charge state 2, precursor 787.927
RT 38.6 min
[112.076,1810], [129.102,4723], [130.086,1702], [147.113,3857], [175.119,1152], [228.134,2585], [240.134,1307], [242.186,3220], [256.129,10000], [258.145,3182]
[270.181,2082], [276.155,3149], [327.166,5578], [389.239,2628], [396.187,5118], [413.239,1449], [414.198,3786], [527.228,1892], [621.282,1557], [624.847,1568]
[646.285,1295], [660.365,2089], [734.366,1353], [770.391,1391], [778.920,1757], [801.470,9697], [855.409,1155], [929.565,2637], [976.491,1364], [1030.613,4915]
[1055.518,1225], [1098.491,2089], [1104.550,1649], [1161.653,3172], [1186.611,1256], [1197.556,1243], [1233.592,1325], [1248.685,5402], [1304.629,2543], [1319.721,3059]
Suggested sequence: [Formyl]-QVASMTKPTTIIEK - 90%
Mods: formylation on the N-terminus; Theoretical neutral mass: 1573.8385 Da; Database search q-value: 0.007; Species: Homo sapiens; Order not shown by the fragments: Q1-V2, P8-I11
Annotated peaks: y1-H2O 129.102 | y1-NH3 130.086 | y1 147.113 | a2 228.134 | b2 256.129 | y2-H2O 258.145 | y2 276.155 | b3 327.166 | y3 389.239 | b4-H2O 396.187 | internal PTTI 413.239 | b4 414.198 | b5-H2O 527.228 | y11^2 624.847 | b6 646.285 | y12^2 660.365 | precursor-H2O^2 778.920 | y7 801.470 | y8 929.565 | y9 1030.613 | b10-H2O 1055.518 | y10 1161.653 | b11 1186.611 | y11 1248.685 | y12 1319.721

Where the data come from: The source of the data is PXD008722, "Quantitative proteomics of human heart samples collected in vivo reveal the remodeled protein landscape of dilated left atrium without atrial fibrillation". Sample organism: Homo sapiens. Recorded for this sample: material: right atrium biopsy; clinical group: mitral valve regurgitation; fraction: 1. Proteolytic enzyme: trypsin. MS/MS on Q Exactive, fragmentation by HCD.